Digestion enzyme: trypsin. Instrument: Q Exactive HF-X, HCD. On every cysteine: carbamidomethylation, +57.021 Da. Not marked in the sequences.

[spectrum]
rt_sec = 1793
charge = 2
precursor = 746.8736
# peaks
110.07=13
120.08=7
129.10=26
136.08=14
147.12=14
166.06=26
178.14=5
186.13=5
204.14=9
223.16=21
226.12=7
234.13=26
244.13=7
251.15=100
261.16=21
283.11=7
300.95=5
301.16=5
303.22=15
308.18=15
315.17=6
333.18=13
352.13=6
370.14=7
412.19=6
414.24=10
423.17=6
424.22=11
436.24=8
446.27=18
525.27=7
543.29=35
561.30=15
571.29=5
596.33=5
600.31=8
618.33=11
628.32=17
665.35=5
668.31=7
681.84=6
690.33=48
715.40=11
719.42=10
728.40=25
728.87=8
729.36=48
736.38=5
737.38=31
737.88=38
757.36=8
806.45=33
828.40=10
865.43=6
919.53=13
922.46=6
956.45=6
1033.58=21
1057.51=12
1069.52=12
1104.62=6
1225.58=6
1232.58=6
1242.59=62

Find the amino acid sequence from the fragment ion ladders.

Precursor (2+) at m/z 746.8736: neutral mass 1491.733 Da.

y ladder (C-terminus first), start = water + proton (19.018):
y1 147.12: +128.10 = K
y2 261.16: +114.04 = N
y3 424.22: +163.06 = Y
y4 571.29: +147.07 = F
y5 628.32: +57.03 = G
y6 757.36: +129.04 = E
y7 828.40: +71.04 = A
y9 1057.51: +229.11 = a gap that may be Q + T (this step gives no order)
y11 1242.59: +185.08 = a gap that may be A + N, or G + Q (this step gives no order)
From the final y ion to the full peptide (MH+): 250.15 = a gap that may be H + L/I (this step gives no order)

In the b series, reading runs from the N-terminus and begins at a proton (1.007):
b2 251.15: +250.14 = a gap that may be H + L/I (this step gives no order)
b3 308.18: +57.03 = G
b4 436.24: +128.06 = Q
b6 665.35: +229.11 = a gap that may be Q + T (this step gives no order)
b7 736.38: +71.03 = A
b8 865.43: +129.05 = E
b9 922.46: +57.03 = G
b10 1069.52: +147.06 = F
b11 1232.58: +163.06 = Y
Delta mass, final b ion to full peptide (MH+ minus water): 242.15 = a gap that may be K + N (this step gives no order)

Result: <gap 250.14>GQ<gap 229.11>AEGFYNK, incomplete where a mass is shown.

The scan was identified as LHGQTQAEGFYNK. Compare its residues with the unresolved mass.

250.14 Da is LH, whose residues add up to 250.143.
229.11 Da is TQ, whose residues add up to 229.106.
The whole peptide comes to 1491.711 Da, against 1491.733 measured.

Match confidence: 99%
Assigned peaks: 110.07 is imm. H; 120.08 is imm. F; 129.10 is y1-H2O; 136.08 is imm. Y; 147.12 is y1; 223.16 is a2; 244.13 is y2-NH3; 251.15 is b2; 261.16 is y2; 301.16 is internal TQA; 308.18 is b3; 333.18 is b6 2+; 424.22 is y3; 436.24 is b4; 571.29 is y4; 628.32 is y5; 665.35 is b6; 690.33 is y12 2+; 736.38 is b7; 757.36 is y6; 828.40 is y7; 865.43 is b8; 922.46 is b9; 1057.51 is y9; 1069.52 is b10; 1225.58 is y11-NH3; 1232.58 is b11; 1242.59 is y11